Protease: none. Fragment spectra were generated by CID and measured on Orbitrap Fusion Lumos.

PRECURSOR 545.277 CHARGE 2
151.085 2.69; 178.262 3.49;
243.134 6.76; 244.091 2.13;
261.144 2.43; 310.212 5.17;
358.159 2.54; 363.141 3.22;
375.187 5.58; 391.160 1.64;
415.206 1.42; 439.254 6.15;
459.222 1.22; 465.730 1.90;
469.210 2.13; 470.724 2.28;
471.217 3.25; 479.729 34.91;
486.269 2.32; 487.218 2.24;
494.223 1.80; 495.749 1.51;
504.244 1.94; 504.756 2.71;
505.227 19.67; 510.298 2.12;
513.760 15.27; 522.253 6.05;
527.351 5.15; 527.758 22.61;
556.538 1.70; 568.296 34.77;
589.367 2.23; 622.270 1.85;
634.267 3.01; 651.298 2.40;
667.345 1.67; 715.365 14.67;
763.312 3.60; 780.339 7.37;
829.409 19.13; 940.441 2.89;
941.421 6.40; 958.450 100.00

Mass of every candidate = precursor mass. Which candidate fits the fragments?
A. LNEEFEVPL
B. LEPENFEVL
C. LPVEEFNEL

Answer C: LPVEEFNEL. b and y ions matched in the spectrum: 1 for A, 2 for B and 11 for C.

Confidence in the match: high, 95%
Peak labels:
- b(8), 958.450
- b(5), 568.296
- y(4)-NH3, 505.227
- b(7), 829.409
- b(6), 715.365
- y(6), 780.339
- y(2)-H2O, 243.134
- b(8)-NH3, 941.421
- b(4), 439.254
- y(4), 522.253
- y(3), 375.187
- b(3), 310.212
- y(6)-NH3, 763.312
- y(5)-NH3, 634.267
- b(8)-H2O, 940.441
- y(3)-NH3, 358.159
- y(2), 261.144
- y(5), 651.298
- internal-NE, 244.091
- y(4)-H2O, 504.244
- internal-EFN, 391.160